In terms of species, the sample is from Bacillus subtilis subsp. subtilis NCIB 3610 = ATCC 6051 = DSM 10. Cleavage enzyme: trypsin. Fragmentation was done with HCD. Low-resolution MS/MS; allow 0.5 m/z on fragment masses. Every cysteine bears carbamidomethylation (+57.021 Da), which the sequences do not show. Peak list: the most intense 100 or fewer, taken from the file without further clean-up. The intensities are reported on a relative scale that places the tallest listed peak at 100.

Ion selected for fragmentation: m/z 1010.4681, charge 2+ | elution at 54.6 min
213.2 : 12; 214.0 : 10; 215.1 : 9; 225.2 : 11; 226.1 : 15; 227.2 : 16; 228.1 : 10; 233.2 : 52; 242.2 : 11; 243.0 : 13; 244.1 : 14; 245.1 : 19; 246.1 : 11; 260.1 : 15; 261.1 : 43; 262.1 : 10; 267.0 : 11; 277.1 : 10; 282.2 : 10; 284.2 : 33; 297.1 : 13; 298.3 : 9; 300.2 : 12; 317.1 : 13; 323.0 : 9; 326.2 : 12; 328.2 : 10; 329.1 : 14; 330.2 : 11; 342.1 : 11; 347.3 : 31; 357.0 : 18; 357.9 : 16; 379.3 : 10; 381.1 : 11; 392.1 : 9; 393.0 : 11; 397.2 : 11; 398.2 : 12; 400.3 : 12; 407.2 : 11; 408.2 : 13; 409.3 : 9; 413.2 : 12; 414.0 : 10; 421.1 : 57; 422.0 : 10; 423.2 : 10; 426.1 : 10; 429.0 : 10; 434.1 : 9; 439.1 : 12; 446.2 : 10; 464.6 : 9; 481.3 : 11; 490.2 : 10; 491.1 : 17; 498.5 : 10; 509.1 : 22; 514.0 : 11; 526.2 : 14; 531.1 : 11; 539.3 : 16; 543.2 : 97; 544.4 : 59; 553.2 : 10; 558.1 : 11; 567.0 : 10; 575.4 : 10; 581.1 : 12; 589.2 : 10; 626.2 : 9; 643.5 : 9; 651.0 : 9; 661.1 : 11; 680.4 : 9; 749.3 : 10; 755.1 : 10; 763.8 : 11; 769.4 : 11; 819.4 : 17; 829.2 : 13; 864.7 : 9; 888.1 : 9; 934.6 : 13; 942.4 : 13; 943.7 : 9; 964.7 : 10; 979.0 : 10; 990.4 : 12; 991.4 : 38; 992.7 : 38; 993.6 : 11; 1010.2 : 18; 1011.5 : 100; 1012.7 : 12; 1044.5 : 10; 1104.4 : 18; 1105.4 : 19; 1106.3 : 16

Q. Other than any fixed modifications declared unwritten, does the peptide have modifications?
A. Yes, oxidation on M1.

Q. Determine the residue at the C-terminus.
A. Lysine, i.e. K.

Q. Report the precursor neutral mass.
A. It is 2018.922 Da, since (m/z − 1.00728) × 2 gives that value.

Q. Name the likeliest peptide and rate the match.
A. M[Oxidation]LCCSTFLGDFEPVSIK
Match confidence: 99%

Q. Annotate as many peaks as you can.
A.
543.2: y5
421.1: b3
233.2: a2
261.1: b2
991.4: y9
347.3: y3
1104.4: y10
819.4: y7
260.1: y2
243.0: b2-H2O
581.1: b4
422.0: b3+i
553.2: a4
446.2: y4

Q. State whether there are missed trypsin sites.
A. None were missed.

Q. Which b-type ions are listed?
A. b2, b3 and b4.

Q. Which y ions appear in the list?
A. y2, y3, y4, y5, y7, y9 and y10.